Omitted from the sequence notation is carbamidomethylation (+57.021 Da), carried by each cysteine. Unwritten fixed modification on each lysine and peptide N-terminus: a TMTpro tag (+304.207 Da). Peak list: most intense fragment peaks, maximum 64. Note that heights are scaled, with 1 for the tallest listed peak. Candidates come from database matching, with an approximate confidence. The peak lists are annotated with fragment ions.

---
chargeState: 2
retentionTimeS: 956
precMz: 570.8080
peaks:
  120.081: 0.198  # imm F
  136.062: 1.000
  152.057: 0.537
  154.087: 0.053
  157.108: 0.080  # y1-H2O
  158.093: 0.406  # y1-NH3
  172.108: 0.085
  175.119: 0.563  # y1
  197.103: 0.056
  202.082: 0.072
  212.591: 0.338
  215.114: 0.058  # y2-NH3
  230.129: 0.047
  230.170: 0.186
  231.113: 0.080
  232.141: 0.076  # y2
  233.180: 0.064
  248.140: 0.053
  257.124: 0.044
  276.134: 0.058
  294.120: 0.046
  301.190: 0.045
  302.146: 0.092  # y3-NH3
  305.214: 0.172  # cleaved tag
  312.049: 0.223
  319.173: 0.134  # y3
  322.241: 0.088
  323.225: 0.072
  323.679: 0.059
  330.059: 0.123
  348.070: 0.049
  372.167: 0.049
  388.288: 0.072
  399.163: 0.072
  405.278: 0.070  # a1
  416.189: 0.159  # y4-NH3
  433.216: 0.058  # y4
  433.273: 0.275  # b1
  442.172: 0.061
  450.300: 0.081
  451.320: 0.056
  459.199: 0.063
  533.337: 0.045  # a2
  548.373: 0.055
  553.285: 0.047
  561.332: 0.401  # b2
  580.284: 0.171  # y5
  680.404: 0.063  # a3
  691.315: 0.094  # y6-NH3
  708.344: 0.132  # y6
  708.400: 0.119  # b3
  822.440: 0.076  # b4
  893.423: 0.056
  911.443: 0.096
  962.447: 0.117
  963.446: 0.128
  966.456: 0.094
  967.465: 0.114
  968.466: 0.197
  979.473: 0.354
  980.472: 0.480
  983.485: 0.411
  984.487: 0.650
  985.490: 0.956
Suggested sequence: QQFNSGR
Probability correct: 99%
Modifications: only the fixed ones | Theoretical neutral mass: 1139.6008 Da | Bond coverage: 6 of 6 | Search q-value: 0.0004 | Organism: Mus musculus | Observed mass: 1139.601 Da | Order not shown by the fragments: none

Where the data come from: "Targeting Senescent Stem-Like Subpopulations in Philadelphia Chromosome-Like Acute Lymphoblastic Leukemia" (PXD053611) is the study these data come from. Organism: Mus musculus. Digest: trypsin. Fragment spectra were generated by HCD and measured on Q Exactive HF.